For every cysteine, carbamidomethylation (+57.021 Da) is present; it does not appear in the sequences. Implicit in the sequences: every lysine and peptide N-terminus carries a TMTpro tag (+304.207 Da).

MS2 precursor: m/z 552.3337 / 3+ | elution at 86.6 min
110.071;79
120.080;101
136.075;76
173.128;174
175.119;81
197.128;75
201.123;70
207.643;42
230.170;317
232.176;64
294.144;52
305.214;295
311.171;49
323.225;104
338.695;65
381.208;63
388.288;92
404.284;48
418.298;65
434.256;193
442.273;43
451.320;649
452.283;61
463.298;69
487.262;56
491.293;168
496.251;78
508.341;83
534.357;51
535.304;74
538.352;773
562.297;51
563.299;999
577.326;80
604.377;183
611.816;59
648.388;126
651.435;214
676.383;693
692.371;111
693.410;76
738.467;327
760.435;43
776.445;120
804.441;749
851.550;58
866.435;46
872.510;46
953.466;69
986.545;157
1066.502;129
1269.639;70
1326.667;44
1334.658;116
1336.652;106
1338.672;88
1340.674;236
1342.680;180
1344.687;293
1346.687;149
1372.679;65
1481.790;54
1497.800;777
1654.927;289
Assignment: EELQISLSK [firm, 99%]
Mods: only the fixed ones
Elemental formula: C61[13C]14H129N13[15N]4O23
Calculated mass: 1653.9798 Da
Precursor mass error: -0.3 ppm
Bond coverage: 8 of 8
Protein: Thyroid hormone receptor interactor 11 (Trip11, B2RY51)
Neutral mass: 1653.979 Da
Residues the ladder does not order: none
Fragment matches:
563.299,b2+
538.352,y2+
804.441,b4+
676.383,b3+
451.320,y1+
738.467,y4+
305.214,intact tag
651.435,y3+
434.256,b1+
173.128,int. IS-CO
986.545,b6-H2O+
648.388,a3+
776.445,a4+
535.304,a2+
201.123,int. IS
851.550,y5+

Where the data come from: Sample from Mus musculus. Conditions of this sample: material: chondrocytes; extract: total protein (unenriched); fraction: 05. Enzyme used for proteolysis: trypsin. The spectra were recorded on Orbitrap Fusion Lumos.